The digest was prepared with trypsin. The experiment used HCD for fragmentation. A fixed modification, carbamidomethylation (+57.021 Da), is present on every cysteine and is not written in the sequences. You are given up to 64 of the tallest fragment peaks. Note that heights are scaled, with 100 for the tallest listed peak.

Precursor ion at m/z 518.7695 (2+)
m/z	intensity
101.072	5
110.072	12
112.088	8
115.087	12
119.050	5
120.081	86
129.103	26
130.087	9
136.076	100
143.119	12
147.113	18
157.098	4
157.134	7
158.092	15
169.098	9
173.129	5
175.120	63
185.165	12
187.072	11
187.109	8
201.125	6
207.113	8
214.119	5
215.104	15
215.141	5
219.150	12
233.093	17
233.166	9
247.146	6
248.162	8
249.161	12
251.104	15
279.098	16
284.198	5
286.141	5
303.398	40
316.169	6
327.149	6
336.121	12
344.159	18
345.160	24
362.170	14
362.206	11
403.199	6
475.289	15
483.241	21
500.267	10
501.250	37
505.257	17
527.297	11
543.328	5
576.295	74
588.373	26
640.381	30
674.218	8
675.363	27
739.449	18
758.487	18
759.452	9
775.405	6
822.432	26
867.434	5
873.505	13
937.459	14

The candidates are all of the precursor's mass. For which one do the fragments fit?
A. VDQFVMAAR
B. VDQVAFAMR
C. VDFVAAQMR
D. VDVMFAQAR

Option C, VDFVAAQMR. Looking at matched b and y ions, we get 4 for A, 4 for B, 8 for C and 4 for D.

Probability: 0.99
Peak labels:
- imm(Q), 101.072
- imm(R-NH3), 112.088
- imm(F), 120.081
- y1-NH3, 158.092
- y1, 175.120
- a2, 187.109
- b2, 215.104
- b3-H2O, 344.159
- b3, 362.170
- y4, 505.257
- y5, 576.295
- y6, 675.363
- y7, 822.432
- y8, 937.459
Likely also present: YDGIILNTK (2+, m/z 518.79): y1 147.113, y2 248.162, b2 279.098, b3 336.121, y3 362.206, y4 475.289, y5 588.373, y8 873.505